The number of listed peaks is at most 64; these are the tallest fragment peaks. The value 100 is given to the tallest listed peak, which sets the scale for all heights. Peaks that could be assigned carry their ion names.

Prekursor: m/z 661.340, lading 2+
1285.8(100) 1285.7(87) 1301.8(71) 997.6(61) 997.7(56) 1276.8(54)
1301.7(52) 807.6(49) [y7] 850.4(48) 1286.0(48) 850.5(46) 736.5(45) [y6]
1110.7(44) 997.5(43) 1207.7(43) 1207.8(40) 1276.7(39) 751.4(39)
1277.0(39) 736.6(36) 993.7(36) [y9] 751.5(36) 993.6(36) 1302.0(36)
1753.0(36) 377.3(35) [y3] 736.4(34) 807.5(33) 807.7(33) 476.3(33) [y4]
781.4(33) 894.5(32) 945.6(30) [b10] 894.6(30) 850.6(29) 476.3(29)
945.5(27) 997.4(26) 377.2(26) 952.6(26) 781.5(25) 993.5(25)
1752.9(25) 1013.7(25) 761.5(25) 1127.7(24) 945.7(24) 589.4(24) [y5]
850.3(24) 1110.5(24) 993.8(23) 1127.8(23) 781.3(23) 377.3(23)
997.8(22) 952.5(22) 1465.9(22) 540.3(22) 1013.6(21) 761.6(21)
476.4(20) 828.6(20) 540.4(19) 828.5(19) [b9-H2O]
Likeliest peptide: AEGAGEAFLVTTR
Posterior probability: 80%
Precursor neutral mass: 1320.665 Da

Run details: Organisms in this study: Mycoplasmoides genitalium G37 and Mycoplasma mycoides subsp. capri str. GM12. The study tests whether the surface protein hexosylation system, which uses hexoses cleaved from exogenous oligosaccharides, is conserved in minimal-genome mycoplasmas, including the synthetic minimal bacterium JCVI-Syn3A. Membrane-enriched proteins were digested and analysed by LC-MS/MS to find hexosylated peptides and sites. Sample conditions: strain: JCVI-Syn3A; material: membrane-enriched cell fraction; genotype: synthetic minimal genome; medium: SP4 medium with 3 mg/mL maltose; time: stationary phase; extract: trypsin/Lys-C digest, C18 cleanup. Proteolysis: trypsin. Instrument = LTQ Orbitrap Velos Pro. Fragment masses are of low resolution, good to about 0.5 m/z.